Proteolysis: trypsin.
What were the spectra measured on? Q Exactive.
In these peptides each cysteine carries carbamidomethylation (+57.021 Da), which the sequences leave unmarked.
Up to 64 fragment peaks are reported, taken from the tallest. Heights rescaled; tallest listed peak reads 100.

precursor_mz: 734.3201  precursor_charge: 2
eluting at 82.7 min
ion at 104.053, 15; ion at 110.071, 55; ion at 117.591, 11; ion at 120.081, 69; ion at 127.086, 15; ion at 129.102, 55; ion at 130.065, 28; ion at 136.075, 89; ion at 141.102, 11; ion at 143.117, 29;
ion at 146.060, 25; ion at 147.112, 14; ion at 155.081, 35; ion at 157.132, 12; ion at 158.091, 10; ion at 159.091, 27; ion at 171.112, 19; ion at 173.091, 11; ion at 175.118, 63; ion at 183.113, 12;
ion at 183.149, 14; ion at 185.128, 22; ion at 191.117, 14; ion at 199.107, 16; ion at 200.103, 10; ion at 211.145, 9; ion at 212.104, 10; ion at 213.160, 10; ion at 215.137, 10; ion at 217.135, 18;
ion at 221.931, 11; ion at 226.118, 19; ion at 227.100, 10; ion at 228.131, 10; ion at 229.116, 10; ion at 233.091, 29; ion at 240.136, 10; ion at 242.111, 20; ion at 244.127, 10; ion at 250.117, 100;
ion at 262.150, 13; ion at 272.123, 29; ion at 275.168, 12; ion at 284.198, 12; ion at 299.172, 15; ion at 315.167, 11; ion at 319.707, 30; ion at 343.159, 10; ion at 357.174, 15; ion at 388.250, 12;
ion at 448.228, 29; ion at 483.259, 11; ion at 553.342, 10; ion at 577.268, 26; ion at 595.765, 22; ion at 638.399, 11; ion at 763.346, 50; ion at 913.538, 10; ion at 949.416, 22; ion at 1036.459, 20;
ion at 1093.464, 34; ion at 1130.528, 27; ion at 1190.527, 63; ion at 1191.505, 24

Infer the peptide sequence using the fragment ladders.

The 2+ precursor ion, m/z 734.3201, has neutral mass 1466.626 Da.

y fragments, read from the C-terminus, starting with one water and one proton (19.018):
y1 175.118: +156.100 = R
y2 262.150: +87.032 = S
y3 448.228: +186.078 = W
y4 577.268: +129.040 = E
y5 763.346: +186.078 = W
y6 949.416: +186.070 = W
y7 1036.459: +87.043 = S
y8 1093.464: +57.005 = G
y9 1190.527: +97.063 = P
Last y ion to MH+: 277.11 = a mass that would fit N + Y

Together the steps give [gap 277.11]PGSWWEWSR, with each open stretch written as its mass.

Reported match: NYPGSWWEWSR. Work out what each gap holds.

Gap 277.11 -> NY (277.106)
The whole peptide comes to 1466.637 Da, against 1466.626 measured.

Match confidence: 0.99
Peak assignments:
ion	m/z
immonium Y	136.075
y1-NH3+	158.091
immonium W	159.091
y1+	175.118
internal-PGS	242.111
a2+	250.117
y2+	262.150
y3+	448.228
y4+	577.268
y9++	595.765
y5+	763.346
y6+	949.416
y7+	1036.459
y8+	1093.464
y9+	1190.527